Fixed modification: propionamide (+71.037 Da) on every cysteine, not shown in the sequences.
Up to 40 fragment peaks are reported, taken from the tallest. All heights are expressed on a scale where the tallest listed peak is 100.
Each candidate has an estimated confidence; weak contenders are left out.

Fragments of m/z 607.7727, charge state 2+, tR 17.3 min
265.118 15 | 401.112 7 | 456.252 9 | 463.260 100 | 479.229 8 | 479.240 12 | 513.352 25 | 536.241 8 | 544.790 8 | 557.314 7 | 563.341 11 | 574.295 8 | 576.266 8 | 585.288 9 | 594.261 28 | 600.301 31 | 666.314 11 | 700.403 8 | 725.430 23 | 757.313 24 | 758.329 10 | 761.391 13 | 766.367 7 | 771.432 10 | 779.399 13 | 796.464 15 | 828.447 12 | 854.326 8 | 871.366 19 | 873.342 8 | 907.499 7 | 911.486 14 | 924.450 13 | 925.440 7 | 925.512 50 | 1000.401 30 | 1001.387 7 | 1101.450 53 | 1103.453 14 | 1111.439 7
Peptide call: ITENYDCGTK
Confidence: high, 99%
Modifications: only the fixed ones
Formula: C50H79N13O20S
Theoretical neutral mass: 1213.5285 Da
Protein: ATP-binding cassette sub-family F member 3 (ABCF3, Q9NUQ8)
Neutral mass: 1213.531 Da
Order taken from the database: C7-K10
Fragment matches: 479.229 -> y4, 594.261 -> y5, 757.313 -> y6, 854.326 -> y7-NH3, 871.366 -> y7, 1000.401 -> y8, 1101.450 -> y9

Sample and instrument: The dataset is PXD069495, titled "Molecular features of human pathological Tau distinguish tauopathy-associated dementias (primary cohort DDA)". Species of origin: Homo sapiens. The protein sample was treated with trypsin for digestion. The spectra were recorded on timsTOF Pro.